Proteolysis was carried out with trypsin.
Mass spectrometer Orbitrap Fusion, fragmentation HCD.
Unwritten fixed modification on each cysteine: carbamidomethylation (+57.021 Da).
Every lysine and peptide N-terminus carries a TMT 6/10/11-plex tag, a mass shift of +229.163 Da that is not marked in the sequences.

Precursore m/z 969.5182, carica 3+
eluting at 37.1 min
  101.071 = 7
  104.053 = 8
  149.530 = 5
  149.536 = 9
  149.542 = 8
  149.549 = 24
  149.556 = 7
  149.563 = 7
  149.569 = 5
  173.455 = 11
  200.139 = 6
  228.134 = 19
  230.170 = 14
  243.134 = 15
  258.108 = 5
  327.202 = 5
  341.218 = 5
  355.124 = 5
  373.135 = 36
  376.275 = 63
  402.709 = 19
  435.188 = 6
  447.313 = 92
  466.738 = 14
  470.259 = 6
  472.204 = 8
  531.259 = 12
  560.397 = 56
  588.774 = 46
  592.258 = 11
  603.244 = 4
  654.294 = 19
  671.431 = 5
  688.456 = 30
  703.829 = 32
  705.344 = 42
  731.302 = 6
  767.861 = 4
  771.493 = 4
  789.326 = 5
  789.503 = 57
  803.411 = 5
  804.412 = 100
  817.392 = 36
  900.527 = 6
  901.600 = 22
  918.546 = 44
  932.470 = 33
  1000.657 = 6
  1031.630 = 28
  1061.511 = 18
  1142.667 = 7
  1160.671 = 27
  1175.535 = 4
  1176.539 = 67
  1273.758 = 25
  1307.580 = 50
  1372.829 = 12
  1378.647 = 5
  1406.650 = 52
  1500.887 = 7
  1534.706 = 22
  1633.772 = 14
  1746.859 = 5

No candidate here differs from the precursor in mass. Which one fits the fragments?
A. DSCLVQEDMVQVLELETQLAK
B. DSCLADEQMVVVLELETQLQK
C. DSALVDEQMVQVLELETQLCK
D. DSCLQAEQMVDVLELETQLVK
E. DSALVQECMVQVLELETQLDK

(A)

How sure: 99%
Annotated peaks: 101.071 = imm. Q; 104.053 = imm. M; 200.139 = VQ-28 internal; 228.134 = VQ internal; 230.170 = cleaved tag; 243.134 = LE internal; 258.108 = QE internal; 327.202 = VQV internal; 341.218 = LVQ internal; 355.124 = QED-18 internal; 373.135 = QED internal; 376.275 = y1; 447.313 = y2; 470.259 = LVQE internal; 472.204 = VQED internal; 560.397 = y3; 592.258 = b3; 671.431 = y4-17; 688.456 = y4; 705.344 = b4; 771.493 = y5-18; 789.503 = y5; 804.412 = b5; 900.527 = y6-18; 918.546 = y6; 932.470 = b6; 1031.630 = y7; 1061.511 = b7; 1142.667 = y8-18; 1160.671 = y8; 1176.539 = b8; 1273.758 = y9; 1307.580 = b9; 1372.829 = y10; 1378.647 = a10; 1406.650 = b10; 1500.887 = y11; 1534.706 = b11; 1633.772 = b12; 1746.859 = b13